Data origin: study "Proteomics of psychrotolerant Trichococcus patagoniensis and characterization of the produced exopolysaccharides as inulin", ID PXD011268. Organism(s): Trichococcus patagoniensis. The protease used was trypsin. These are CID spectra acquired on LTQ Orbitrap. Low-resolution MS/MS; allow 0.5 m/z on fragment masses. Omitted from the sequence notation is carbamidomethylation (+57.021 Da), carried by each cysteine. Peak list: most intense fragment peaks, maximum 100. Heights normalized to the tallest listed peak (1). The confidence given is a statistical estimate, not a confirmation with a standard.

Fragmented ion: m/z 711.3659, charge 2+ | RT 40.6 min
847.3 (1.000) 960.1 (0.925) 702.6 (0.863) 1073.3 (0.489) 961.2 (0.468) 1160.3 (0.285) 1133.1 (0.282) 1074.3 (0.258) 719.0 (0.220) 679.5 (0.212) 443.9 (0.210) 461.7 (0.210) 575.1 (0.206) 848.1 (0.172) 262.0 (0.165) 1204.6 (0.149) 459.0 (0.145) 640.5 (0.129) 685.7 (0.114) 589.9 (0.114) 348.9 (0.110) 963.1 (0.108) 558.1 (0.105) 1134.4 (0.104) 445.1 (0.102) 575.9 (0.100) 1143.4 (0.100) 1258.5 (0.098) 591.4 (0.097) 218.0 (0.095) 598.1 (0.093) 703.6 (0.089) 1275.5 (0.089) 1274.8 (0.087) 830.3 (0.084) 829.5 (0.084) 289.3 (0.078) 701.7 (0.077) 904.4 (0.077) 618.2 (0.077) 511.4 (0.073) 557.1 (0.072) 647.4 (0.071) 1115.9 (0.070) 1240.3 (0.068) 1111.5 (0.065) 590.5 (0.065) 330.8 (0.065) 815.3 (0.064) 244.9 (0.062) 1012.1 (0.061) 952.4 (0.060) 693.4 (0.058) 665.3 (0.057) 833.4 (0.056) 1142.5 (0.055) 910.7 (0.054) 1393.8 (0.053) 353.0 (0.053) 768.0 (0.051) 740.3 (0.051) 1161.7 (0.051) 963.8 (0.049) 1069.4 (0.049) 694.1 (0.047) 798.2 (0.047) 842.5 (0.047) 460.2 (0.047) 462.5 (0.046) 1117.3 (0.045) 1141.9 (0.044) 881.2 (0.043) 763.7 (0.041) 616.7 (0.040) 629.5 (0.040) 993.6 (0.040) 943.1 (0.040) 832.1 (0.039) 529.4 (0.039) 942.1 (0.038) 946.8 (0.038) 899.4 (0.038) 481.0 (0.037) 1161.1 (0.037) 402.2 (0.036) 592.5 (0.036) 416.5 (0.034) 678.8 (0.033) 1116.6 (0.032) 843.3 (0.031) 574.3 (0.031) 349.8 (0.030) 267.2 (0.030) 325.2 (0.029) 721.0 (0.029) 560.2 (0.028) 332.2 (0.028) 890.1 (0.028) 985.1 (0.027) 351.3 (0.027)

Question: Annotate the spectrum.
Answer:
y2: 218.0
y4: 402.2
y5: 459.0
y6: 589.9
y7: 719.0
y8: 847.3
y9: 960.1
y10: 1073.3
y11: 1160.3
b2: 262.0
b3: 348.9
b4: 461.7
b5: 575.1
b7: 832.1
b8: 963.1
b10: 1133.1
b12: 1275.5
y9-H2O: 942.1
y9-NH3: 943.1
y11-NH3: 1143.4
b3-H2O: 330.8
b4-H2O: 443.9
b5-H2O: 557.1
b5-NH3: 558.1
b5 isotope: 575.9
y9 isotope: 961.2
y10 isotope: 1074.3

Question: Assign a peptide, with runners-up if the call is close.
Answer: M(ox)NSLLQEMGIAAK
Posterior probability: 99%

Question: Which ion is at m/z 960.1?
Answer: m/z 960.1, ion y9, the last 9 residues (LQEMGIAAK), charge 1+.